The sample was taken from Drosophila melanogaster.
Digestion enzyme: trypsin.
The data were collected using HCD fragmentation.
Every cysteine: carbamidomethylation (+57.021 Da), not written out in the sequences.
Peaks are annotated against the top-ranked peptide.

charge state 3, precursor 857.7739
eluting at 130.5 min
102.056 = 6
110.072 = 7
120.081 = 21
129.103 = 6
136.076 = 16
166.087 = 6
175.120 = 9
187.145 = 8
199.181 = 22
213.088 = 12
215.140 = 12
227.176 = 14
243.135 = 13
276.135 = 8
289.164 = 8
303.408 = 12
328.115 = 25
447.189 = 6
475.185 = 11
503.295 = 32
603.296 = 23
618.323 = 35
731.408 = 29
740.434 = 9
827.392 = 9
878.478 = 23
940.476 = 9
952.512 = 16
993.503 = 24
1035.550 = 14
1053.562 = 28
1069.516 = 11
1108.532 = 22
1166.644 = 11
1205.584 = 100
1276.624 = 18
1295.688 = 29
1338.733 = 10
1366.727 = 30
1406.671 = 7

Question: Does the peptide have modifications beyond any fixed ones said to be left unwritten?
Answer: No, none to report.

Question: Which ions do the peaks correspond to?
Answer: 1205.584: y10+ | 618.323: y5+ | 503.295: y4+ | 1366.727: b12+ | 731.408: y6+ | 1295.688: b11+ | 1053.562: b9+ | 328.115: internal DPD | 993.503: y8+ | 878.478: y7+ | 603.296: y10++ | 1108.532: y9+ | 199.181: a2+ | 120.081: immonium F | 1276.624: y11+ | 952.512: b8+ | 227.176: b2+ | 1035.550: b9-H2O+ | 243.135: internal LE | 213.088: internal DP | 215.140: internal TL | 1166.644: b10+ | 475.185: internal PDDF | 1338.733: a12+ | 175.120: y1+ | 740.434: b6+ | 289.164: y2+ | 187.145: internal TL-CO | 102.056: immonium E

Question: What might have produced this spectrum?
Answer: ILELRDPDTLEAPDDFIDTINR
Match confidence: confident, 99%

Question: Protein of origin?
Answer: Probable cytochrome P450 12a4, mitochondrial (Cyp12a4, Q9VE00), residues 189 to 210.

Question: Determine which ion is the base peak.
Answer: That peak, m/z 1205.584, is y10+: the last 10 residues (PDDFIDTINR), charge 1+.

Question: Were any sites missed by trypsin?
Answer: The count is 1, after R5.

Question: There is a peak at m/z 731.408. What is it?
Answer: Peak at m/z 731.408, assigned y6+: the last 6 residues (IDTINR), charge 1+.